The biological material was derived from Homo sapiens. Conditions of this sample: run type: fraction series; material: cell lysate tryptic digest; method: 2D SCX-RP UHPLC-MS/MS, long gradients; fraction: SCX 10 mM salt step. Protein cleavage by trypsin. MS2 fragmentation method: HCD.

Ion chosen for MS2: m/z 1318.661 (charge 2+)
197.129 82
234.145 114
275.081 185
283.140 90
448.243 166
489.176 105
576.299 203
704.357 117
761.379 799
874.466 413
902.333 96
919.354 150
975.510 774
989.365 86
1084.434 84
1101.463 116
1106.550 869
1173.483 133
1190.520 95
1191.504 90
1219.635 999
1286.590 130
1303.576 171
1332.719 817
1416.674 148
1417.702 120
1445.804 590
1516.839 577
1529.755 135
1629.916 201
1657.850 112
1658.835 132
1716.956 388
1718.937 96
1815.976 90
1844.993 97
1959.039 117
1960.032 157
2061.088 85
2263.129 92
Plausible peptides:
* GGC[+57.0215]VDSTNQSLALLLMTLGQQDVSK via the M+1 peak: strong, 90%
Cleavages seen: 18 of 24
Source protein: RNA 3'-terminal phosphate cyclase-like protein (RCL1, Q9Y2P8)
Residues: 290-314
Protein's organism: Homo sapiens
Order not fixed by the main ion series: G1-C3, V4-D5, S6-T7, D22-V23, S24-K25
Annotation: 234.15 -> y2, 448.24 -> y4, 576.30 -> y5, 704.36 -> y6, 761.38 -> y7, 874.47 -> y8, 975.51 -> y9, 1106.55 -> y10, 1219.64 -> y11, 1332.72 -> y12, 1445.80 -> y13, 1516.84 -> y14, 1629.92 -> y15, 1716.96 -> y16, 1844.99 -> y17, 1959.04 -> y18, 275.08 -> b3, 489.18 -> b5, 919.35 -> b9, 1190.52 -> b12, 1416.67 -> b14, 1529.76 -> b15, 902.33 -> b9-NH3, 989.37 -> b10-NH3, 1101.46 -> b11-H2O, 1173.48 -> b12-NH3, 1960.03 -> y18+i